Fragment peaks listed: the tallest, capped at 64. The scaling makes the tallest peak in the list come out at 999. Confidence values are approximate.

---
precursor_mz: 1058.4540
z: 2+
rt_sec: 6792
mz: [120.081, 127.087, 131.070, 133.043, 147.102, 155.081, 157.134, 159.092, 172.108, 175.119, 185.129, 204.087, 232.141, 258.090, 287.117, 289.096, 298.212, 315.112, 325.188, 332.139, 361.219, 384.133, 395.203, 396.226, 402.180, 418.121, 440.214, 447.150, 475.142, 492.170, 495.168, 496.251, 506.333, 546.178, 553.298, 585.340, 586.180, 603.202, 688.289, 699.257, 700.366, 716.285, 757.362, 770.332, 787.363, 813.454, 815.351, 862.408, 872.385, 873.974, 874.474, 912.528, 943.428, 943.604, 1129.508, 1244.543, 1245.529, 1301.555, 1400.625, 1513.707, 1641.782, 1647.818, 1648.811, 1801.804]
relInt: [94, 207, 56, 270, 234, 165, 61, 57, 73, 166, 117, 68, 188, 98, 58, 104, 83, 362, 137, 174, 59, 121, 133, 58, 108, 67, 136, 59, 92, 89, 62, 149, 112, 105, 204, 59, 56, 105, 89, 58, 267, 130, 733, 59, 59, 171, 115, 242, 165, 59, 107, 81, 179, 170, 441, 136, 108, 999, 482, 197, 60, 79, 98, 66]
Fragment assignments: y1 = 175.12; y2 = 232.14; y3 = 395.20; y4 = 496.25; y7 = 757.36; y9 = 943.43; y10 = 1129.51; y12 = 1301.56; y13 = 1400.63; y14 = 1513.71; y16 = 1801.80; b2 = 155.08; b3 = 315.11; b4 = 475.14; b5 = 603.20; b6 = 716.29; b7 = 815.35; b5-NH3 = 586.18; b6-NH3 = 699.26; a2 = 127.09; a3 = 287.12; a4 = 447.15; a6 = 688.29; a7 = 787.36; internal-PC(cam) = 258.09; internal-C(cam)Q = 289.10; internal-C(cam)QL = 402.18; internal-PC(cam)C(cam) = 418.12; internal-PC(cam)C(cam)Q = 546.18; imm(F) = 120.08; imm(C(cam)) = 133.04; imm(W) = 159.09
First choice: GPC(cam)C(cam)QLVGDWADGGFTYGR
Estimated confidence: 99%
Modifications: carbamidomethylation on C3 and carbamidomethylation on C4 | Intensity explained: 63% | Bond coverage: 13 of 18 | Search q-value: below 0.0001 | Protein's organism: Chlamydomonas reinhardtii | Stretches of unproven order: G1-P2, G8-D9, A11-D12, G13-F15

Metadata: Origin (species): Chlamydomonas reinhardtii. Recorded for this sample: strain: 21gr (CC-1690, mt+); genotype: wild type; material: cilia. Digest: trypsin. Data were collected with HCD fragmentation on Q Exactive HF.